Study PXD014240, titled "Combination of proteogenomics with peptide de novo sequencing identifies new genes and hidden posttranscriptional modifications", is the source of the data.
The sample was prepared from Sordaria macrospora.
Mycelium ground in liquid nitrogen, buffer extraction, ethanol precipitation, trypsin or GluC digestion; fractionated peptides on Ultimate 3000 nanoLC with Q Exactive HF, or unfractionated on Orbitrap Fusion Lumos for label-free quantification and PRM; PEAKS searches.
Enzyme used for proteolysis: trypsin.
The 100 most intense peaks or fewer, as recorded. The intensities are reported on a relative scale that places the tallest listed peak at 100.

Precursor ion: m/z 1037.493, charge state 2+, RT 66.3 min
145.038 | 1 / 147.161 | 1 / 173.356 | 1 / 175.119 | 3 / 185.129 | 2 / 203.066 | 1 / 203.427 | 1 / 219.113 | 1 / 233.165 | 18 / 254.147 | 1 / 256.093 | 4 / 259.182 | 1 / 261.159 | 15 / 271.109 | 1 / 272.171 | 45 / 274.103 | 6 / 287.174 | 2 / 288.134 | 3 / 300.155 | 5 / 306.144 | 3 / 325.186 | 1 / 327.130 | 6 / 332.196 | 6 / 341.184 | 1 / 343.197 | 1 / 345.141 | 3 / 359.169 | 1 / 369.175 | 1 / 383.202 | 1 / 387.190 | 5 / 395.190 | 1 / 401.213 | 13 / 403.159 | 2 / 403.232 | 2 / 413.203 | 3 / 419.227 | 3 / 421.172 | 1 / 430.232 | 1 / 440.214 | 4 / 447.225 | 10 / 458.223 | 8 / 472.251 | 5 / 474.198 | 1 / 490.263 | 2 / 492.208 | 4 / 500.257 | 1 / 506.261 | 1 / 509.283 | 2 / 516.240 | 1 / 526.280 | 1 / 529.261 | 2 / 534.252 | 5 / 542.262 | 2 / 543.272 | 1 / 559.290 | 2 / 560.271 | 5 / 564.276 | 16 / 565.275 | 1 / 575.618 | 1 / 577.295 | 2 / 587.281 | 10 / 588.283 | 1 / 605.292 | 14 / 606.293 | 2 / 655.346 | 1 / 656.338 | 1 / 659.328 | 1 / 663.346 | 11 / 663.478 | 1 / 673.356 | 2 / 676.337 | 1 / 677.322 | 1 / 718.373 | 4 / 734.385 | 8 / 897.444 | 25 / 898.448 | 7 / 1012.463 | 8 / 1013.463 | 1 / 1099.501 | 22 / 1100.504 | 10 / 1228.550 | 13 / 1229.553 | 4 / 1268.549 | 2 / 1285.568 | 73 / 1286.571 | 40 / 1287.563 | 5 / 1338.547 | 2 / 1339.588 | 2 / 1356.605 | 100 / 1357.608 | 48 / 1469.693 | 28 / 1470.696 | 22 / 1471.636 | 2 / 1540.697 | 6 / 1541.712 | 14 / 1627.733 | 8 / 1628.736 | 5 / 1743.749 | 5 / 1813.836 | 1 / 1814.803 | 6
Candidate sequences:
  FLADSAIAGESDYAVYEPR (almost certain)
Mods: none
Elemental formula: C93H136N22O32
Theoretical neutral mass: 2072.9691 Da
Matched intensity: 84%
Bonds covered: 17 of 18
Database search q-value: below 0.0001
Protein: DUF1749-domain-containing protein (SMACR_12611, A0A8S8ZPE4)
Position in protein: 63-81
Organism: Sordaria macrospora
Neutral mass: 2072.971 Da
Order not fixed by the main ion series: F1-L2
Annotation:
- y12, 1356.605
- y11, 1285.568
- y12 iso1, 1357.608
- y2, 272.171
- y11 iso1, 1286.571
- y13, 1469.693
- y7, 897.444
- y9, 1099.501
- y13 iso1, 1470.696
- a2, 233.165
- y4, 564.276
- b2, 261.159
- b6, 605.292
- y10, 1228.550
- y3, 401.213
- y5, 663.346
- y9 iso1, 1100.504
- b6-H2O, 587.281
- b4, 447.225
- y8, 1012.463
- y15, 1627.733
- y6, 734.385
- y7 iso1, 898.448
- b3, 332.196
- internal-ADS, 274.103
- internal-LAD, 300.155
- y15 iso1, 1628.736
- b5, 534.252
- internal-LADS, 387.190
- b7, 718.373
- y10 iso1, 1229.553
- internal-ADS-H2O, 256.093
- internal-ADSA, 345.141
- y1, 175.119
- a4, 419.227
- b6 iso1, 606.293
- y11-NH3, 1268.549
- a6, 577.295
- y12-NH3, 1339.588
- internal-LA, 185.129
- y17, 1813.836
- y4 iso1, 565.275
- b5-H2O, 516.240
- b6-H2O iso1, 588.283
- y8 iso1, 1013.463
- a5, 506.261
- y3-H2O, 383.202
- internal-DS, 203.066
- internal-SAIA, 343.197